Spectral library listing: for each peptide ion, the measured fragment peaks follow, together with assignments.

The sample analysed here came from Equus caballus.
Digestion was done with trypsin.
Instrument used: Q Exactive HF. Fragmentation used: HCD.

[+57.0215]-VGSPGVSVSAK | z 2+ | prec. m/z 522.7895
101.071  0.10
102.055  0.06
110.072  0.29
120.081  0.14
127.087  0.07
129.102  1.00 a1+
130.087  0.15 y1-NH3+
136.076  0.11
141.102  0.21
143.118  0.22
144.077  0.05
147.113  0.21 y1+
155.081  0.05
158.092  0.05
159.076  0.09
159.091  0.05
159.113  0.08
167.094  0.13
169.097  0.09
173.129  0.12
175.119  0.23
183.113  0.09
183.149  0.08
185.091  0.05
186.124  0.17 a2+
187.108  0.13
193.097  0.06
200.140  0.09 y2-H2O+
201.124  0.11 y2-NH3+
204.135  0.11
211.144  0.05
214.119  0.24 b2+
218.150  0.06 y2+
226.119  0.06
226.155  0.06
228.135  0.04
239.151  0.05
240.134  0.05
257.162  0.09
286.148  0.05
301.149  0.07 b3+
305.183  0.07 y3+
332.230  0.06
361.199  0.15
372.716  0.10 y8++
462.760  0.06
466.758  0.06
491.284  0.11 y5+
505.239  0.05
576.295  0.08
619.265  0.06
632.322  0.05
647.382  0.06
702.359  0.06
744.428  0.24 y8+
746.404  0.24
759.393  0.08
760.395  0.08
819.385  0.12
831.458  0.08 y9+
845.478  0.07
870.471  0.05 y10-H2O+
888.480  0.11 y10+
932.492  0.11
ID confidence: 0.90